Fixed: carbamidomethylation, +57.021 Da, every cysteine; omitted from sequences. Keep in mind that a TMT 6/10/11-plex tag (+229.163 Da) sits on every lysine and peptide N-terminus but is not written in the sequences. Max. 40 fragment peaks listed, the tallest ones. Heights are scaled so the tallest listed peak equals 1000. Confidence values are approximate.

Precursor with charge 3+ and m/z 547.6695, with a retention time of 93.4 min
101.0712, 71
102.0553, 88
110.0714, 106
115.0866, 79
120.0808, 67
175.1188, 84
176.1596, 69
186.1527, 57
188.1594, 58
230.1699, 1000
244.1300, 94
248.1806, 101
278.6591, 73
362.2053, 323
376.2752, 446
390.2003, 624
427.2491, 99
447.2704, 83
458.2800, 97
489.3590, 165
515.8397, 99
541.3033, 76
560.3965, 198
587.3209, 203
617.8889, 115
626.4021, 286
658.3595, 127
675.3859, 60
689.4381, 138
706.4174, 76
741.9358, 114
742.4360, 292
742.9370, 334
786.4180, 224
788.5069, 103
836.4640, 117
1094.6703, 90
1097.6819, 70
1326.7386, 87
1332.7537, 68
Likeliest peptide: CPPLRVEALK
Match confidence: 99%
Mods: only the fixed ones
Elemental formula: C68[13C]8H131N17[15N]2O18S
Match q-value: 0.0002
Explained peaks: Imm-E 102.06 | intact tag 230.17 | a1 362.21 | y1 376.28 | b1 390.20 | b5^2+ 427.25 | y2 489.36 | b7^2+ 541.30 | y3 560.40 | y9-NH3^2+ 617.89 | y9^2+ 626.40 | y4 689.44 | y5 788.51 | b5-NH3 836.46

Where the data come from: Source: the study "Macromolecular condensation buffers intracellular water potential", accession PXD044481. The specimen is from Mus musculus. The sample: material: primary lung fibroblasts; tmt channels: control, hypoosmotic, hyperosmotic, low temperature, high temperature (duplicates) mixed in one run. The protein sample was treated with trypsin for digestion. Instrument: Q Exactive; fragmentation: HCD.